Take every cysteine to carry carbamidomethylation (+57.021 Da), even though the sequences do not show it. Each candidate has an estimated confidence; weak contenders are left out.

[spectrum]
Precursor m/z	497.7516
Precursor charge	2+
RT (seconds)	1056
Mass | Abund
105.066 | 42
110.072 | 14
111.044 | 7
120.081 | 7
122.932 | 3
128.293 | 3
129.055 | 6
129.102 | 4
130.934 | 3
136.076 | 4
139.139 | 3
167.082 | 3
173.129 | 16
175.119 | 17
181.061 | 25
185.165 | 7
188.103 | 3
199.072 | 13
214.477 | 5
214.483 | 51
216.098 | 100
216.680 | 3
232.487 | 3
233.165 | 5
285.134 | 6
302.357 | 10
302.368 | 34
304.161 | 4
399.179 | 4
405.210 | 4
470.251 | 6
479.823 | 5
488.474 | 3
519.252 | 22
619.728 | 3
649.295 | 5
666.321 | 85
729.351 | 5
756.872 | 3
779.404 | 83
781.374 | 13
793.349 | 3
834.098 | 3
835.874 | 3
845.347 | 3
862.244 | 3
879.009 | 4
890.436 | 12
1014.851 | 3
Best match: SQIFNTER
ID confidence: firm
Modifications: none | Precursor error: +0.7 ppm | Share of listed intensity explained: 52% | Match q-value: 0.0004 | Source protein: Succinate dehydrogenase flavoprotein subunit (sdhA, A0A128SQG8) | Position in protein: 504-511 | Organism: Legionella pneumophila | Precursor neutral mass: 993.489 Da
Annotation:
175.12 → y1
304.16 → y2
405.21 → y3
519.25 → y4
666.32 → y5
779.40 → y6
216.10 → b2
649.30 → y5-NH3
890.44 → y7-NH3
199.07 → b2-NH3
188.10 → a2
120.08 → imm. F

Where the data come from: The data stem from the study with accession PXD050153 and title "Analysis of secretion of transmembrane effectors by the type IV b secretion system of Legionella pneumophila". The biological material was derived from Legionella pneumophila. Proteolysis: trypsin. Acquisition: HCD on Q Exactive.